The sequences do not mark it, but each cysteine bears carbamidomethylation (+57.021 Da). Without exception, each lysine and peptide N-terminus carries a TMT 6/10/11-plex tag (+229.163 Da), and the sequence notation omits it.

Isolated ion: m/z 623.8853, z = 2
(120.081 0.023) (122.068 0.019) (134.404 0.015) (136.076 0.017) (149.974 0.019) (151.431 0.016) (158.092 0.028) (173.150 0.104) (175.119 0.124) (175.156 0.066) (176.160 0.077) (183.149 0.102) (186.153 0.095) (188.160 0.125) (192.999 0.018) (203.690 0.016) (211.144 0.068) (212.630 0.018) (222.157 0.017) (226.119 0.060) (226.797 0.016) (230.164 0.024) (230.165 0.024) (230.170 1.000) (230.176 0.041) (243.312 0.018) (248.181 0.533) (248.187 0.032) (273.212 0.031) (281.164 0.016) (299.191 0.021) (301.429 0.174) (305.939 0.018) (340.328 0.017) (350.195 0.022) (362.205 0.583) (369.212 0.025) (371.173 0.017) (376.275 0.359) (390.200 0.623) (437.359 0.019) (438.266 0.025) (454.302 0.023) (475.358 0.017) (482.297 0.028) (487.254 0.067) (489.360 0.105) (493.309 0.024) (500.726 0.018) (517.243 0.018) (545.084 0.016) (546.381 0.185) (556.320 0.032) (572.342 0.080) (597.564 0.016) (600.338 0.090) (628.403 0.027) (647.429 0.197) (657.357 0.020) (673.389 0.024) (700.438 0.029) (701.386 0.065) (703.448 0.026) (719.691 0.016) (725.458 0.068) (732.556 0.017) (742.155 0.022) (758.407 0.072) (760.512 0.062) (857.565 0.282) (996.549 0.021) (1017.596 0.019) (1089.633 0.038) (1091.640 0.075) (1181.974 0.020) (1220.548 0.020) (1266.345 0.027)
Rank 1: CPLTGLK
Probability: 0.99
Modified residues: only the fixed ones | Chemical formula: C50[13C]8H101N11[15N]2O14S | Calculated monoisotopic mass: 1245.7521 Da | Error: +3.2 ppm | Matched intensity: 62% | Bond coverage: 6 of 6 | Protein's organism: Mus musculus | Order not shown by the fragments: none
Peak assignments: 230.17 (whole tag) | 390.20 (b1) | 362.21 (a1) | 376.28 (y1) | 857.57 (y6) | 647.43 (y4) | 546.38 (y3) | 489.36 (y2) | 183.15 (int PL-CO) | 600.34 (b3) | 572.34 (a3) | 758.41 (b5) | 211.14 (int PL) | 487.25 (b2) | 701.39 (b4) | 760.51 (y5) | 482.30 (int PLTGL) | 369.21 (int PLTG) | 673.39 (a4)

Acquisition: Taxon: Mus musculus. Recorded for this sample: run type: fraction series; material: hippocampus; time: 12 months of age; extract: RIPA-insoluble fraction (8 M urea, 2% SDS); tmt mix: wild type and N40K transgenic; fraction: 25. The proteins were cleaved with trypsin. Which instrument and fragmentation? Q Exactive HF and HCD.